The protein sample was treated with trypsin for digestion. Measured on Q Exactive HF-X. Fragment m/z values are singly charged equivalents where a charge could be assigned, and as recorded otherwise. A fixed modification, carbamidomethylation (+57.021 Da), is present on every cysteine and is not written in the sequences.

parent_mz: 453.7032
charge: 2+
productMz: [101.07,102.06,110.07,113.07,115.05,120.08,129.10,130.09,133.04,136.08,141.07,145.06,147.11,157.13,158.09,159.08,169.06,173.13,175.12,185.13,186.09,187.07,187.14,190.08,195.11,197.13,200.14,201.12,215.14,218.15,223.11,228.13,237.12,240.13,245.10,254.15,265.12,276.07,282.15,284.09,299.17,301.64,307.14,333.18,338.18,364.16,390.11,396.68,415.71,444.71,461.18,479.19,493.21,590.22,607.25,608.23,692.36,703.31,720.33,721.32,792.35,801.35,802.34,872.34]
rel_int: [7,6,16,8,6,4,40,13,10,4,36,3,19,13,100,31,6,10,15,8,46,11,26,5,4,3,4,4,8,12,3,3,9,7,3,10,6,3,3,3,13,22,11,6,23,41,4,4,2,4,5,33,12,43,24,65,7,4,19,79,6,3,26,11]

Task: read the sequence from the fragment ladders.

The precursor's neutral mass is 905.392 Da, given m/z 453.7032 and charge 2+.

Starting from water plus a proton (19.018), the y series reads from the C-terminus:
y1 147.11: +128.09 = K
y2 307.14: +160.03 = C(+57.02)
y3 364.16: +57.02 = G
y4 479.19: +115.03 = D
y5 608.23: +129.04 = E
y6 721.32: +113.09 = L/I
y7 792.35: +71.03 = A
From the last y ion up to MH+: 114.05 = N

Reading the b ions from the N-terminus, with a proton (1.007) as the start:
b2 186.09: +185.08 = tentatively A + N, or G + Q, order unknown
b3 299.17: +113.08 = L/I

Record: peptide NALEDGCK, matched; mass 905.391 Da, calculated. The steps do not tell L from I, so the letters chosen there are not shown by the ladders.

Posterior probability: 0.99
Peak labels:
* 147.11 = y1
* 307.14 = y2
* 364.16 = y3
* 479.19 = y4
* 608.23 = y5
* 721.32 = y6
* 792.35 = y7
* 396.68 = y7^2
* 186.09 = b2
* 299.17 = b3
* 129.10 = y1-H2O
* 130.09 = y1-NH3
* 461.18 = y4-H2O
* 590.22 = y5-H2O
* 703.31 = y6-H2O
* 169.06 = b2-NH3
* 282.15 = b3-NH3
* 158.09 = a2
* 157.13 = int AL-CO
* 185.13 = int AL
* 102.06 = imm(E)
* 133.04 = imm(C(cam))